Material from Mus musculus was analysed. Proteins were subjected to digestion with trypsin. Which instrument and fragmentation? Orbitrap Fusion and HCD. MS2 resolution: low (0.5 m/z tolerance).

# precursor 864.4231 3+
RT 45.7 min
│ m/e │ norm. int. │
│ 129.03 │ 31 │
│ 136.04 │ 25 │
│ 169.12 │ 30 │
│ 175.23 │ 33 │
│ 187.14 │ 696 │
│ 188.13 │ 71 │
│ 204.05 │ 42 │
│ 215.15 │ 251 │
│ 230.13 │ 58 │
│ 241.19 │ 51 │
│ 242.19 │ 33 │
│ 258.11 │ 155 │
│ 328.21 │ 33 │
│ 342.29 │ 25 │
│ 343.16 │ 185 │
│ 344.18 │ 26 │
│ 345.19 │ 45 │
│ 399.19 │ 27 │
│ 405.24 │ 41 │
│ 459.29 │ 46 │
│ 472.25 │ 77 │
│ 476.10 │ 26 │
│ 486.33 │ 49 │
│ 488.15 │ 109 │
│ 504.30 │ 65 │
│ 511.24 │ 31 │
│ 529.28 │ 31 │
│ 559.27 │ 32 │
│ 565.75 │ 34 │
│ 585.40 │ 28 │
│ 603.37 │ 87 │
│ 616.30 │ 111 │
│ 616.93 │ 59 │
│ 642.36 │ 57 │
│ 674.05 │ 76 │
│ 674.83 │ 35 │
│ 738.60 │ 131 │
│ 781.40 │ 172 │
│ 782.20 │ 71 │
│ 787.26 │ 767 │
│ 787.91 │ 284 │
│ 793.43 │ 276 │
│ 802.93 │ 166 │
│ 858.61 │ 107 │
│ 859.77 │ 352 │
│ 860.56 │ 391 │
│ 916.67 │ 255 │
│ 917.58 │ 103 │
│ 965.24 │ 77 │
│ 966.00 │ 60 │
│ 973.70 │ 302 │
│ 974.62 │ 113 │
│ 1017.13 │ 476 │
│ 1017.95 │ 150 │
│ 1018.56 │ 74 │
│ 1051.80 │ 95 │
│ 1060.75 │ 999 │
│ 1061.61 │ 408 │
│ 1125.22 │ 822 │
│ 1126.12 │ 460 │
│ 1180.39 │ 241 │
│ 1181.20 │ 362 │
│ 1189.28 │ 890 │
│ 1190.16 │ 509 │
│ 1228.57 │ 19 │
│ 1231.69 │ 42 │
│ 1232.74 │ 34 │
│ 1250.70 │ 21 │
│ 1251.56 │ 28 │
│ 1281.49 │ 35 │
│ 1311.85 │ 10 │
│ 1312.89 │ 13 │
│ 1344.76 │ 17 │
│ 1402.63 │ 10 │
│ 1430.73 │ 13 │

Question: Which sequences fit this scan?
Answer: TIQESSNLNEEDTGVTNRDLISR
Match confidence: 99%

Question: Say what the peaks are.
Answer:
  175.23 y1
  603.37 y5
  1231.69 y11
  616.30 y11 2+
  674.05 y12 2+
  738.60 y13 2+
  802.93 y14 2+
  916.67 y16 2+
  973.70 y17 2+
  1017.13 y18 2+
  1060.75 y19 2+
  1125.22 y20 2+
  1189.28 y21 2+
  793.43 y21 3+
  215.15 b2
  343.16 b3
  472.25 b4
  559.27 b5
  585.40 y5-H2O
  187.14 a2
  488.15 y4 or y8 2+
  859.77 b16 2+ or y15 2+
  1180.39 y21-H2O 2+ or y21-NH3 2+
  858.61 precursor-H2O 3+
  1232.74 y11 M+1

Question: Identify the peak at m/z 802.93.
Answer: The identity of the m/z 802.93 peak is y14 2+: the last 14 residues (EEDTGVTNRDLISR), charge 2+.